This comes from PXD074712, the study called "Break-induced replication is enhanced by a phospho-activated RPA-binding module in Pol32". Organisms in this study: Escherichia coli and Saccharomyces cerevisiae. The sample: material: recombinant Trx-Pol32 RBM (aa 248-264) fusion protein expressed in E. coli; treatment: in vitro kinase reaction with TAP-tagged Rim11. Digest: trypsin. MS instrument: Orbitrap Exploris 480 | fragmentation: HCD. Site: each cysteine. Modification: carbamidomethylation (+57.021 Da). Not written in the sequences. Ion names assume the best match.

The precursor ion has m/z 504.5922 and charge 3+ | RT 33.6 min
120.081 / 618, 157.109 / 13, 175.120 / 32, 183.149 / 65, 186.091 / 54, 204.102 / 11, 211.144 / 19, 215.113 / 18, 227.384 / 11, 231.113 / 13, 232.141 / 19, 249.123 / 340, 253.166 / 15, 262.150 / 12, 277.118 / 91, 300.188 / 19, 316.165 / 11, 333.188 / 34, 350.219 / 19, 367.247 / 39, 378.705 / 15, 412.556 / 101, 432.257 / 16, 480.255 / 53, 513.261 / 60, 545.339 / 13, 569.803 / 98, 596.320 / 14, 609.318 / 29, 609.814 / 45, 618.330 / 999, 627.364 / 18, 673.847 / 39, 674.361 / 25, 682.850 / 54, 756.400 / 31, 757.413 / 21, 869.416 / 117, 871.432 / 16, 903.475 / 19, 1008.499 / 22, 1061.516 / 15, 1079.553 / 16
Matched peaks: y10²⁺ at 618.330 | imm. F at 120.081 | a2 at 249.123 | y7 at 869.416 | y10³⁺ at 412.556 | y9²⁺ at 569.803 | b2 at 277.118 | int. PI-CO at 183.149 | y8²⁺ at 513.261 | y11²⁺ at 682.850 | y4 at 480.255 | y10-NH3²⁺ at 609.814 | int. PIR at 367.247 | y11-H2O²⁺ at 673.847 | y3 at 333.188 | y1 at 175.120 | int. PIRPYE at 756.400 | y10-H2O²⁺ at 609.318 | y8-NH3 at 1008.499 | y2 at 232.141 | b7 at 903.475 | int. PI at 211.144 | int. PIRPY at 627.364 | y2-NH3 at 215.113 | y1-H2O at 157.109 | y3-NH3 at 316.165
Proposed peptides:
  FEPIRPYEFTGR - confident
Error: -1.4 ppm
Matched intensity: 91%
Bond coverage: 10 of 11
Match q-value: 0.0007
Protein match: Sulfite reductase [NADPH] hemoprotein beta-component (cysI, Q8X7U2)
Position in protein: 331-342
Measured neutral mass: 1510.755 Da
Residues whose order the peaks leave open: P6-Y7